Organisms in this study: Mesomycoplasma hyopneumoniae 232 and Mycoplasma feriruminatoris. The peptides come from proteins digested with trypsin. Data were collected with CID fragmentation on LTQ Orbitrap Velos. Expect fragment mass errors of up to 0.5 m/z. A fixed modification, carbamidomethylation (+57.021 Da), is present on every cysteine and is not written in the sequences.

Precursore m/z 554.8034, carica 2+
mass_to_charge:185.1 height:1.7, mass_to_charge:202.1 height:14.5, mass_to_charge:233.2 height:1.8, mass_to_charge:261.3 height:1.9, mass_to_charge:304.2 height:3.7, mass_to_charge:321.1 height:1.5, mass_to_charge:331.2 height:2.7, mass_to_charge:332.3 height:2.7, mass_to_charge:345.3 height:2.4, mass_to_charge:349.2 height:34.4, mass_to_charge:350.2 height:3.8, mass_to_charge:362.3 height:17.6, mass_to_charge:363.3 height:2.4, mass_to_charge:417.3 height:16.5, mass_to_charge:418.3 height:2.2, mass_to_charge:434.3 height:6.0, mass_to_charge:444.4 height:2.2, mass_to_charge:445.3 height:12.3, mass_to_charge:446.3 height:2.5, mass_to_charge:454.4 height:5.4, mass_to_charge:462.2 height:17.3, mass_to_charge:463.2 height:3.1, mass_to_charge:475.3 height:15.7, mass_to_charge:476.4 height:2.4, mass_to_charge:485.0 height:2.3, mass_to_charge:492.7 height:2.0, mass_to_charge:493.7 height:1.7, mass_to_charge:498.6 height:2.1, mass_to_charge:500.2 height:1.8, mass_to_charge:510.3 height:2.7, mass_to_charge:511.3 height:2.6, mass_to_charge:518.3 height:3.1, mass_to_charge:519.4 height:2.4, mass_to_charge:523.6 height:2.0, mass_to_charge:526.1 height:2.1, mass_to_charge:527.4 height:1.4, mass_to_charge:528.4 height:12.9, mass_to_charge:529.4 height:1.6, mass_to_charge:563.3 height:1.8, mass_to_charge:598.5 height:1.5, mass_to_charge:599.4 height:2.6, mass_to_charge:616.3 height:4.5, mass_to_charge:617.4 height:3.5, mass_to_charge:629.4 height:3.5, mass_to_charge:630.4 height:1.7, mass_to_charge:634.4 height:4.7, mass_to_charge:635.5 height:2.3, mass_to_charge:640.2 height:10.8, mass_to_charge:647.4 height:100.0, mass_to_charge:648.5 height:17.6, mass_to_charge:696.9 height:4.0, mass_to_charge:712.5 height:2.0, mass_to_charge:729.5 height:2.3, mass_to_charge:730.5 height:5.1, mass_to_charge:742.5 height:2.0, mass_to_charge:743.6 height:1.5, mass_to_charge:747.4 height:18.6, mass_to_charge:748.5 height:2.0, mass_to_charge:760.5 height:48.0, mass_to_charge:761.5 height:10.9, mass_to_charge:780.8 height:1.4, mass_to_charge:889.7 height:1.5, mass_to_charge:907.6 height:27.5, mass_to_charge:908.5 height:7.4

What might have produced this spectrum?
SNFITAINTK (very high, 99%)

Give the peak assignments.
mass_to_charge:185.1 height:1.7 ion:?, mass_to_charge:202.1 height:14.5 ion:b2, mass_to_charge:233.2 height:1.8 ion:?, mass_to_charge:261.3 height:1.9 ion:?, mass_to_charge:304.2 height:3.7 ion:?, mass_to_charge:321.1 height:1.5 ion:?, mass_to_charge:331.2 height:2.7 ion:b3-H2O, mass_to_charge:332.3 height:2.7 ion:b3-NH3, mass_to_charge:345.3 height:2.4 ion:y3-NH3, mass_to_charge:349.2 height:34.4 ion:b3, mass_to_charge:350.2 height:3.8 ion:b3 13C, mass_to_charge:362.3 height:17.6 ion:y3, mass_to_charge:363.3 height:2.4 ion:y3 13C, mass_to_charge:417.3 height:16.5 ion:?, mass_to_charge:418.3 height:2.2 ion:?, mass_to_charge:434.3 height:6.0 ion:a4, mass_to_charge:444.4 height:2.2 ion:b4-H2O, mass_to_charge:445.3 height:12.3 ion:b4-NH3 or y8-H2O(2+), mass_to_charge:446.3 height:2.5 ion:?, mass_to_charge:454.4 height:5.4 ion:y8(2+), mass_to_charge:462.2 height:17.3 ion:b4, mass_to_charge:463.2 height:3.1 ion:b4 13C, mass_to_charge:475.3 height:15.7 ion:y4, mass_to_charge:476.4 height:2.4 ion:y4 13C, mass_to_charge:485.0 height:2.3 ion:?, mass_to_charge:492.7 height:2.0 ion:?, mass_to_charge:493.7 height:1.7 ion:?, mass_to_charge:498.6 height:2.1 ion:?, mass_to_charge:500.2 height:1.8 ion:?, mass_to_charge:510.3 height:2.7 ion:?, mass_to_charge:511.3 height:2.6 ion:?, mass_to_charge:518.3 height:3.1 ion:?, mass_to_charge:519.4 height:2.4 ion:?, mass_to_charge:523.6 height:2.0 ion:?, mass_to_charge:526.1 height:2.1 ion:?, mass_to_charge:527.4 height:1.4 ion:?, mass_to_charge:528.4 height:12.9 ion:y5-H2O, mass_to_charge:529.4 height:1.6 ion:?, mass_to_charge:563.3 height:1.8 ion:b5, mass_to_charge:598.5 height:1.5 ion:?, mass_to_charge:599.4 height:2.6 ion:?, mass_to_charge:616.3 height:4.5 ion:b6-H2O, mass_to_charge:617.4 height:3.5 ion:?, mass_to_charge:629.4 height:3.5 ion:y6-H2O, mass_to_charge:630.4 height:1.7 ion:?, mass_to_charge:634.4 height:4.7 ion:b6, mass_to_charge:635.5 height:2.3 ion:b6 13C, mass_to_charge:640.2 height:10.8 ion:?, mass_to_charge:647.4 height:100.0 ion:y6, mass_to_charge:648.5 height:17.6 ion:y6 13C, mass_to_charge:696.9 height:4.0 ion:?, mass_to_charge:712.5 height:2.0 ion:?, mass_to_charge:729.5 height:2.3 ion:b7-H2O, mass_to_charge:730.5 height:5.1 ion:b7-NH3, mass_to_charge:742.5 height:2.0 ion:?, mass_to_charge:743.6 height:1.5 ion:?, mass_to_charge:747.4 height:18.6 ion:b7, mass_to_charge:748.5 height:2.0 ion:b7 13C, mass_to_charge:760.5 height:48.0 ion:y7, mass_to_charge:761.5 height:10.9 ion:y7 13C, mass_to_charge:780.8 height:1.4 ion:?, mass_to_charge:889.7 height:1.5 ion:?, mass_to_charge:907.6 height:27.5 ion:y8, mass_to_charge:908.5 height:7.4 ion:y8 13C

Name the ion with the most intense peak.
The peak at m/z 647.4 is y6: the last 6 residues (TAINTK), charge 1+.

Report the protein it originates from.
Serine protease, subtilase family active site (mhp287, Q601B5, Mesomycoplasma hyopneumoniae), residues 791 to 800.